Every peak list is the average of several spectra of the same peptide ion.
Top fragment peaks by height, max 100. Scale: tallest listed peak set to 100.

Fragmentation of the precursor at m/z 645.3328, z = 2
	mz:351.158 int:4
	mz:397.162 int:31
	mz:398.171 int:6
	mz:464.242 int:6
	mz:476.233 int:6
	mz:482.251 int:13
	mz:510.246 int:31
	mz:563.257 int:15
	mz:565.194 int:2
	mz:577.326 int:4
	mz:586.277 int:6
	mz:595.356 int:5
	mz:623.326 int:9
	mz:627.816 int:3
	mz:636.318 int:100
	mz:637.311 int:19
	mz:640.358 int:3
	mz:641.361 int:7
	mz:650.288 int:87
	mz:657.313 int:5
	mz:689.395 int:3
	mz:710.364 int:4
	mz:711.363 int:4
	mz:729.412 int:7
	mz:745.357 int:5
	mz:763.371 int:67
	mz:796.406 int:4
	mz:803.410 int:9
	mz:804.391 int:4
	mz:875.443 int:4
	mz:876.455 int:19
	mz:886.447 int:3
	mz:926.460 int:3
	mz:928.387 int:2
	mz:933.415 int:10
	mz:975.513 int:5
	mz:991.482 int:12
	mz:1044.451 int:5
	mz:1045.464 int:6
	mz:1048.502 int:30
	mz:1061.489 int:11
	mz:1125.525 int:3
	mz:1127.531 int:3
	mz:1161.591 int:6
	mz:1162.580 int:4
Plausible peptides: {"QLGDLLSSEAEK": "99%"}
Calculated monoisotopic mass: 1288.6511 Da; Intensity explained: 74%; Order not fixed by the main ion series: E9-K12
Assigned peaks: 476.233 y4, 563.257 y5, 650.288 y6, 763.371 y7, 876.455 y8, 991.482 y9, 1048.502 y10, 1161.591 y11, 640.358 b6, 745.357 y7-H2O, 397.162 b4-NH3, 510.246 b5-NH3, 623.326 b6-NH3, 710.364 b7-NH3, 796.406 b8-H2O, 1125.525 b11-H2O, 636.318 prec-H2O^2+, 398.171 b4-NH3 13C, 1162.580 y11 13C

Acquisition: Species: Zea mays. Fragmented using CID.